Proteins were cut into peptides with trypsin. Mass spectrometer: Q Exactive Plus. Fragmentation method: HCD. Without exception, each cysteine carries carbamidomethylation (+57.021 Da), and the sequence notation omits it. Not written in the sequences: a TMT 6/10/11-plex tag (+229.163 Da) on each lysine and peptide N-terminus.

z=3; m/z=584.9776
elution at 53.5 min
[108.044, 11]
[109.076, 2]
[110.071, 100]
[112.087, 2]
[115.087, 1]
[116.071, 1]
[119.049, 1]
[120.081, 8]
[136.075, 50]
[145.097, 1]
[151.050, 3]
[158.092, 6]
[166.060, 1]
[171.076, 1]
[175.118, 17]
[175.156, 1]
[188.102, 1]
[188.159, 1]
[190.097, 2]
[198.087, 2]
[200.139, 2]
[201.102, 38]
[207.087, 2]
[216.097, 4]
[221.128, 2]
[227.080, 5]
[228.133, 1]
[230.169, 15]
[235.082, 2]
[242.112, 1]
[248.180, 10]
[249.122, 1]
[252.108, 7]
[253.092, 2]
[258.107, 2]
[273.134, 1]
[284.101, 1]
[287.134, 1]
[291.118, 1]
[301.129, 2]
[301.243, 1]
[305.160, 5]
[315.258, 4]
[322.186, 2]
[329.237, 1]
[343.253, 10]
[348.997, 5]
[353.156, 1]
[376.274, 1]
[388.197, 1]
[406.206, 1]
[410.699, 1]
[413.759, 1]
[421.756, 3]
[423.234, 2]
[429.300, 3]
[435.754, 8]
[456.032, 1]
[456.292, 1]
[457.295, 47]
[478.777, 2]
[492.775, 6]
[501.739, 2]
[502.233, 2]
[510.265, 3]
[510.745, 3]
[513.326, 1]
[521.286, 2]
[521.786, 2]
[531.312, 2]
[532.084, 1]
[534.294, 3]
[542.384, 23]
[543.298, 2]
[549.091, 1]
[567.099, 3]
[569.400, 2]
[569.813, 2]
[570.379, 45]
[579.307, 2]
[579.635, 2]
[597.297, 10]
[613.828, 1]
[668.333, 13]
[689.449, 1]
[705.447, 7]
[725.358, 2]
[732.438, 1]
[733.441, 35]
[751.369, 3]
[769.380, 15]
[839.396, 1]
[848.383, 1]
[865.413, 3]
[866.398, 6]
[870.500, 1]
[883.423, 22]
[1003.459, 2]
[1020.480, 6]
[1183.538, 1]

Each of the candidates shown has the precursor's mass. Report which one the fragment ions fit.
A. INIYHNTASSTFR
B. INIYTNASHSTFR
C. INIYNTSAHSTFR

Candidate A, INIYHNTASSTFR. The number of matched b and y ions is 19 for A, 11 for B and 11 for C.

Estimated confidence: firm
Fragment matches: imm. H 110.071; imm. R-NH3 112.087; imm. F 120.081; imm. Y 136.075; y1-NH3 158.092; y1 175.118; internal-NT-CO 188.102; internal-NT-H2O 198.087; internal-NI-CO 200.139; internal-NT 216.097; internal-TF-CO 221.128; internal-NI 228.133; tag ion 230.169; internal-TF 249.122; internal-HN 252.108; internal-YH-CO 273.134; internal-NTA 287.134; internal-YH 301.129; y2-NH3 305.160; a1 315.258; y2 322.186; b1 343.253; internal-HNT 353.156; y3-NH3 406.206; y3 423.234; a2 429.300; b5++ 435.754; b2 457.295; b6++ 492.775; y9-H2O++ 501.739; y9-NH3++ 502.233; y4 510.265; y9++ 510.745; b7-H2O++ 534.294; a3 542.384; b7++ 543.298; b8-H2O++ 569.813; b3 570.379; p-NH3+++ 579.307; y5 597.297; y6 668.333; a4 705.447; b4 733.441; y7-H2O 751.369; y7 769.380; y8-H2O 865.413; y8-NH3 866.398; b5 870.500; y8 883.423; y9-NH3 1003.459; y9 1020.480; y10 1183.538